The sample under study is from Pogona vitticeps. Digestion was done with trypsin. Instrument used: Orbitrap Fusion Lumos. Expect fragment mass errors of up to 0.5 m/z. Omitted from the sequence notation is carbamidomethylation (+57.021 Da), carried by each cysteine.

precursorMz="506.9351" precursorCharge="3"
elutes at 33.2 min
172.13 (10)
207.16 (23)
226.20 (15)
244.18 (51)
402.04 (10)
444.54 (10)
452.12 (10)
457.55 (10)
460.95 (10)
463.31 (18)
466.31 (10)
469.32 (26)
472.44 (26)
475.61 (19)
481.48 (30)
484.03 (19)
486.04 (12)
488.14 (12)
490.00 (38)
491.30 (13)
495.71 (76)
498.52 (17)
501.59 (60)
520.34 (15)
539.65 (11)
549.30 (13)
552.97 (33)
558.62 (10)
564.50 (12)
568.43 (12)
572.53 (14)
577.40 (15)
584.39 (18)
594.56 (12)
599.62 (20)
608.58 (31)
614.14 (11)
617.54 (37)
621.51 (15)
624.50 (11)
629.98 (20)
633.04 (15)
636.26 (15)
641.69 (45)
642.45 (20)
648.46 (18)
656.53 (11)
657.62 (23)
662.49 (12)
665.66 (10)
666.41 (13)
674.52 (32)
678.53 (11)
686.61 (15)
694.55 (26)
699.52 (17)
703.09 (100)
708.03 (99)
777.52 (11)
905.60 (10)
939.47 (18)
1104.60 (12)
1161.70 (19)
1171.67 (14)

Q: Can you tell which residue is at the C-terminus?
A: Residue: lysine (K).

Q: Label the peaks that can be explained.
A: b2 at 172.13; y2-H2O at 226.20; y2 at 244.18; b5 at 486.04; b9-H2O^2 at 491.30; y4 at 520.34; y9^2 at 552.97; y10-H2O^2 at 608.58; b6 at 614.14; y10^2 at 617.54; y5 at 648.46; y11^2 at 674.52; y12^2 at 703.09; y6 at 777.52; y7 at 905.60; y9 at 1104.60

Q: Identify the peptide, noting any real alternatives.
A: NGNEAQKEKYLPK
Confidence in the match: 0.99

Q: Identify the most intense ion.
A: m/z 703.09 is labelled y12^2, which refers to the last 12 residues (GNEAQKEKYLPK), charge 2+.